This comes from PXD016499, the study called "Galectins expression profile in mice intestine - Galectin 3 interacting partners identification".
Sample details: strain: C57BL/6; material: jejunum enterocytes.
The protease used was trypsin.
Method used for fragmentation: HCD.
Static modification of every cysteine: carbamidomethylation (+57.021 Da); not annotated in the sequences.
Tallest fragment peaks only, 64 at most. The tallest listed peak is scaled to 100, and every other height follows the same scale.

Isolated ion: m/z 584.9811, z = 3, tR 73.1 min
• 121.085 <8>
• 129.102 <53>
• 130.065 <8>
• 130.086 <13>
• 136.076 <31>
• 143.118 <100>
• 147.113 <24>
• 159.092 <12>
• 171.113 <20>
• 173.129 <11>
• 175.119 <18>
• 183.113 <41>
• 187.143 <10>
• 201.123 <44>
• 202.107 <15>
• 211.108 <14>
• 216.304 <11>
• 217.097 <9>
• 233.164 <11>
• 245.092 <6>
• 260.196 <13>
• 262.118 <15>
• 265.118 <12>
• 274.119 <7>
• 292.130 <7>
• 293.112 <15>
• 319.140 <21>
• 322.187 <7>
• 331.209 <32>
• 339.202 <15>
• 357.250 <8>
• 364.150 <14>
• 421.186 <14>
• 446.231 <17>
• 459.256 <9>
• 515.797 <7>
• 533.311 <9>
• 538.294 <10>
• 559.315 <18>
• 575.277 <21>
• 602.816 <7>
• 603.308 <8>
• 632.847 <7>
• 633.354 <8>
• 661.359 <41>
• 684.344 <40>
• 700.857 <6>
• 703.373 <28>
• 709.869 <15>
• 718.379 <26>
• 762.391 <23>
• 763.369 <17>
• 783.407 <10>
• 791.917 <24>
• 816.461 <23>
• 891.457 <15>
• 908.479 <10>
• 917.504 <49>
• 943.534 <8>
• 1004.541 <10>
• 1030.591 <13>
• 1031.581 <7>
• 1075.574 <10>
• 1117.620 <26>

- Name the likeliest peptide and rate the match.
  1. GIFNGFSITLKEDGVR (prob. 99%)

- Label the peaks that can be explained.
  143.118 -> a2 | 171.113 -> b2 | 173.129 -> int SI-28 | 175.119 -> y1 | 183.113 -> int SI-18 | 201.123 -> int SI | 262.118 -> int FN | 274.119 -> int GFS-18 | 292.130 -> int GFS | 319.140 -> int FNG | 331.209 -> y3 | 446.231 -> y4 | 459.256 -> y8^2+ | 515.797 -> y9^2+ | 559.315 -> y10^2+ | 575.277 -> y5 | 632.847 -> y11^2+ | 633.354 -> y11^2+ isotope | 661.359 -> y12^2+ | 703.373 -> y6 | 709.869 -> y13-17^2+ | 718.379 -> y13^2+ | 783.407 -> y14-17^2+ | 791.917 -> y14^2+ | 816.461 -> y7 | 917.504 -> y8 | 1030.591 -> y9 | 1117.620 -> y10
Further peaks fit a co-eluting peptide: EVGVYEALKDDSWLK (3+), giving 147.113 -> y1 | 260.196 -> y2 | 533.311 -> y4 | 891.457 -> y7 | 1004.541 -> y8 | 1075.574 -> y9